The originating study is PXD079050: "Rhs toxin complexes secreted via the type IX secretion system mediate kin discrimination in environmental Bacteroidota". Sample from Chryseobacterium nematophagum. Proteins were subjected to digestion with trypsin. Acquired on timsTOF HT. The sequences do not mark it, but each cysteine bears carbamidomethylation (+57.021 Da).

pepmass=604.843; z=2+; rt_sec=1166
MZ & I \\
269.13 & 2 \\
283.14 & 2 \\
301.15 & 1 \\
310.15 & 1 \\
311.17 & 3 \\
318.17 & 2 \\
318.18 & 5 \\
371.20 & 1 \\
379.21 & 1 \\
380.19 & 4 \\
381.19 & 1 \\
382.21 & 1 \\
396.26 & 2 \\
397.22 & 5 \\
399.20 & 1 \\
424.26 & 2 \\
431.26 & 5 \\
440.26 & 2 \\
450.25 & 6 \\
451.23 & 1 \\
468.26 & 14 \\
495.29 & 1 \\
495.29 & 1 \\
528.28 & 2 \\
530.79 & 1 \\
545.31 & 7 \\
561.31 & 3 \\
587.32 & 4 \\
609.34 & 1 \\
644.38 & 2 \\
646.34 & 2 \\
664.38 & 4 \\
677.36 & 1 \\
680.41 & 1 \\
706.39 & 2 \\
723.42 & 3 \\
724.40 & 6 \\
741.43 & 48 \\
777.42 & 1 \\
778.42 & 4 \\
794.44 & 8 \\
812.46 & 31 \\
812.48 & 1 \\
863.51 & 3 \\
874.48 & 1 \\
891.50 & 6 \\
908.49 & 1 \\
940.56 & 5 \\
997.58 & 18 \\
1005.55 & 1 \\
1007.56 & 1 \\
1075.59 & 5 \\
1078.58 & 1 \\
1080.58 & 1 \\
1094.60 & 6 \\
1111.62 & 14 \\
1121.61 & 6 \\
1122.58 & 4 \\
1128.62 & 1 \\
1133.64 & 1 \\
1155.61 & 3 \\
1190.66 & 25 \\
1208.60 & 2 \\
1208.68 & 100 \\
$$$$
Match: PNGKAPVNINGK, 99%
Formula: C52H89N17O16 | Peptide ends: one end was not made by the enzyme | Order not shown by the fragments: G11-K12
Identified fragments: [(318.18, "y3"), (431.26, "y4"), (545.31, "y5"), (644.38, "y6"), (741.43, "y7"), (812.46, "y8"), (940.56, "y9"), (997.58, "y10"), (1111.62, "y11"), (269.13, "b3"), (397.22, "b4"), (468.26, "b5"), (664.38, "b7"), (778.42, "b8"), (891.50, "b9"), (1005.55, "b10"), (301.15, "y3-NH3"), (528.28, "y5-NH3"), (724.40, "y7-NH3"), (1094.60, "y11-NH3"), (379.21, "b4-H2O"), (380.19, "b4-NH3"), (450.25, "b5-H2O"), (451.23, "b5-NH3"), (874.48, "b9-NH3"), (440.26, "a5"), (863.51, "a9"), (1208.68, "precursor"), (311.17, "int(PVN)"), (382.21, "int(APVN)"), (396.26, "int(KAPV)"), (399.20, "int(NING)"), (424.26, "int(PVNI)")]